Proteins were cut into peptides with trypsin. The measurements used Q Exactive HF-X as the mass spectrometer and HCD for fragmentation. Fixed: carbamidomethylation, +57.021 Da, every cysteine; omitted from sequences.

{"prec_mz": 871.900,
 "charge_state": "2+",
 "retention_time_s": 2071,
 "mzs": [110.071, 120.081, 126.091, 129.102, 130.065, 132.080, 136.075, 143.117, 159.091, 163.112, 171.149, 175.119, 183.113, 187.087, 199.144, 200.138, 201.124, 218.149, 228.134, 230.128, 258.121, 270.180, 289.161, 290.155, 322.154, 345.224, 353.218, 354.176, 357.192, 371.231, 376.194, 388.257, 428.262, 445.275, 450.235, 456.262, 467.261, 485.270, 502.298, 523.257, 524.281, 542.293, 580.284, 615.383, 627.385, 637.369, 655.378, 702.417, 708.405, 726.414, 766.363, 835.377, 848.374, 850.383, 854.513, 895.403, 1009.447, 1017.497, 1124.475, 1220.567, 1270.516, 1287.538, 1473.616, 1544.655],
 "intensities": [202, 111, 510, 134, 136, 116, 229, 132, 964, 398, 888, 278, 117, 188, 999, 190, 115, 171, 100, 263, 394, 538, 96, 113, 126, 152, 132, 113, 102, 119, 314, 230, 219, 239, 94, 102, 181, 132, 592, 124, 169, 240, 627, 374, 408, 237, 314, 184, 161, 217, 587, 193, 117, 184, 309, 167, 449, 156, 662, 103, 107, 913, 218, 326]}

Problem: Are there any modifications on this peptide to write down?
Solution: Negative.

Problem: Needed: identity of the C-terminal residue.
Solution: The residue is arginine (R).

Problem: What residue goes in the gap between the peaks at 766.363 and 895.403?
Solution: Spacing 129.040 -> glutamate (E), residue mass 129.043.

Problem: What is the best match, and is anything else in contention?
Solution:
* VVAWYDNEWGFSNR, 99%

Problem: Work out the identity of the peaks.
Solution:
| m/z | ion |
|---|---|
| 199.144 | b2+ |
| 159.091 | W immonium |
| 1287.538 | y10+ |
| 171.149 | a2+ |
| 1124.475 | y9+ |
| 580.284 | y5+ |
| 766.363 | y6+ |
| 270.180 | b3+ |
| 1009.447 | y8+ |
| 258.121 | AW internal |
| 1544.655 | y12+ |
| 376.194 | y3+ |
| 175.119 | y1+ |
| 230.128 | AW-CO internal |
| 136.075 | Y immonium |
| 428.262 | a4+ |
| 1473.616 | y11+ |
| 895.403 | y7+ |
| 523.257 | y4+ |
| 120.081 | F immonium |
| 1270.516 | y10-NH3+ |
| 357.192 | VAW internal |
| 456.262 | b4+ |
| 289.161 | y2+ |

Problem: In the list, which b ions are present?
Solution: b2, b3 and b4.

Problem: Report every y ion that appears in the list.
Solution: y1, y2, y3, y4, y5, y6, y7, y8, y9, y10, y11 and y12.

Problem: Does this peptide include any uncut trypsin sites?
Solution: Count: 0.

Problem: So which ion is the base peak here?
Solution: The peak at m/z 199.144 belongs to b2+, i.e. the first 2 residues (VV), charge 1+.